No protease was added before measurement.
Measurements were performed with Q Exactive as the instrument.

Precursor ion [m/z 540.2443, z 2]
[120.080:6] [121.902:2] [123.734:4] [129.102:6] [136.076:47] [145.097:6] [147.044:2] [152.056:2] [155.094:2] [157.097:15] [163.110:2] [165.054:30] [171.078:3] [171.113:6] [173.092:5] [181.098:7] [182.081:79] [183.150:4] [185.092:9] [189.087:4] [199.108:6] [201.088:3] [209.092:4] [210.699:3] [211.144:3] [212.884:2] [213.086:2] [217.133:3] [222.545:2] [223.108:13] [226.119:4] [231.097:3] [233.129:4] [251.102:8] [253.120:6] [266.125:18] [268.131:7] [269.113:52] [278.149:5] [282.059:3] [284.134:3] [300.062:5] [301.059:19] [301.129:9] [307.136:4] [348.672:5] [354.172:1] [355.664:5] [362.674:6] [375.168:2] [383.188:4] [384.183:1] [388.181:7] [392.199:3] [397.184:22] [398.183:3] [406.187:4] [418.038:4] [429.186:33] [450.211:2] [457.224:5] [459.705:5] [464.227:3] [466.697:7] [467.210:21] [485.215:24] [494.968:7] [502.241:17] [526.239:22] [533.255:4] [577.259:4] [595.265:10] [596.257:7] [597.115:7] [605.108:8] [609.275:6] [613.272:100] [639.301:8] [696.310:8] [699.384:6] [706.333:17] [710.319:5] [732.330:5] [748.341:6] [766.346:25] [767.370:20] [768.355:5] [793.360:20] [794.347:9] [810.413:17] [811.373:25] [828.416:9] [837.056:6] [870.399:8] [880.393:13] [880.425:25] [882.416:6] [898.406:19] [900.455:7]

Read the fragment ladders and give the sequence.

The precursor's neutral mass is 1078.474 Da, given m/z 540.2443 and charge 2+.

y fragments, read from the C-terminus, starting with one water and one proton (19.018):
y1 182.081: +163.063 = Y
y2 269.113: +87.032 = S
y4 467.210: +198.097 = possibly P + T (order not shown)
y5 595.265: +128.055 = Q
y6 732.330: +137.065 = H
Remainder from the last y ion to MH+: 347.15 = a gap that this step does not resolve

In the b series, reading runs from the N-terminus and begins at a proton (1.007):
b2 185.092: +184.085 = possibly P + S (order not shown)
b4 485.215: +300.123 = possibly H + Y, or N + W (order not shown)
b5 613.272: +128.057 = Q
b6 710.319: +97.047 = P
b7 811.373: +101.054 = T
b8 898.406: +87.033 = S
Between the last b ion and the whole peptide (MH+ - H2O): 163.06 = Y

Between the cleavages of b 185.092 and y 732.330, by the precursor mass: 163.07 = Y

Reading, N- to C-terminus: {184.085}YHQPTSY (unresolved stretches are given as masses).

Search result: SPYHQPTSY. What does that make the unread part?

SP accounts for the 184.085 gap (calc. 184.085).
Total: 1078.472 Da calculated, 1078.474 Da from the precursor.

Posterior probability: 99%
Matched peaks:
| m/z | ion |
|---|---|
| 136.076 | Imm-Y |
| 157.097 | a_2 |
| 171.078 | internal TS-H2O |
| 171.113 | internal PT-CO |
| 181.098 | internal PT-H2O |
| 182.081 | y_1 |
| 185.092 | b_2 |
| 189.087 | internal TS |
| 199.108 | internal PT |
| 226.119 | internal QP |
| 251.102 | y_2-H2O |
| 266.125 | internal HQ |
| 269.113 | y_2 |
| 301.129 | internal YH |
| 307.136 | b_5^2+ |
| 355.664 | b_6^2+ |
| 397.184 | b_7-H2O^2+ |
| 398.183 | internal PYH |
| 406.187 | b_7^2+ |
| 429.186 | internal YHQ |
| 464.227 | internal HQPT |
| 467.210 | y_4 |
| 485.215 | b_4 |
| 526.239 | internal PYHQ |
| 577.259 | y_5-H2O |
| 595.265 | y_5 |
| 613.272 | b_5 |
| 710.319 | b_6 |
| 732.330 | y_6 |
| 793.360 | b_7-H2O |
| 794.347 | b_7-NH3 |
| 811.373 | b_7 |
| 880.393 | b_8-H2O |
| 898.406 | b_8 |